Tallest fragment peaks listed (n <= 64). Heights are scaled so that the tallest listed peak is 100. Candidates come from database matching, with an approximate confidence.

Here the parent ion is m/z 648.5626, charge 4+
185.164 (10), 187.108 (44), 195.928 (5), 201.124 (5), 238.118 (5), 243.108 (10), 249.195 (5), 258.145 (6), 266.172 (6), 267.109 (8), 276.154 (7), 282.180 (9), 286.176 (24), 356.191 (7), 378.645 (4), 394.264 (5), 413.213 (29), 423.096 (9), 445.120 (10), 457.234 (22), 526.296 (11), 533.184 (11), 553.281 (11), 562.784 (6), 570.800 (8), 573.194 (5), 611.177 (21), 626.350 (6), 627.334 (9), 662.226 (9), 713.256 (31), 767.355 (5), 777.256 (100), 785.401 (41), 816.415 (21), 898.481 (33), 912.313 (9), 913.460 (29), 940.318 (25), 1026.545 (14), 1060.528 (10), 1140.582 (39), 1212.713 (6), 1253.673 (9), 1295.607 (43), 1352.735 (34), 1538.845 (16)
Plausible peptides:
#1 (cam)-M(ox)PC(cam)AEDYLSVVLNQLC(cam)VLHEK | 50%
#2 (cam)-MP(ox)C(cam)AEDYLSVVLNQLC(cam)VLHEK | 20%
Precursor neutral mass: 2590.221 Da
Labelled peaks, taking the likeliest candidate:
  276.154 y2+
  413.213 y3+
  526.296 y4+
  785.401 y6+
  898.481 y7+
  1026.545 y8+
  1140.582 y9+
  570.800 y9++
  1253.673 y10+
  627.334 y10++
  1352.735 y11+
  1538.845 y13+
  533.184 b4+
  662.226 b5+
  777.256 b6+
  940.318 b7+
  258.145 y2-H2O+
  238.118 b2-CH4SO+
  713.256 b6-CH4SO+
  187.108 SV internal
  201.124 LS internal
  243.108 NQ internal
  267.109 HE internal
  286.176 SVV internal
  356.191 LNQ internal
  573.194 PC(cam)AED internal

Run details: Species of origin: Homo sapiens. Conditions of this sample: material: cerebrospinal fluid. The enzyme used for digestion was trypsin. What were the spectra measured on? Q Exactive. Fragments with a clear isotope pattern were recalculated as singly charged ions.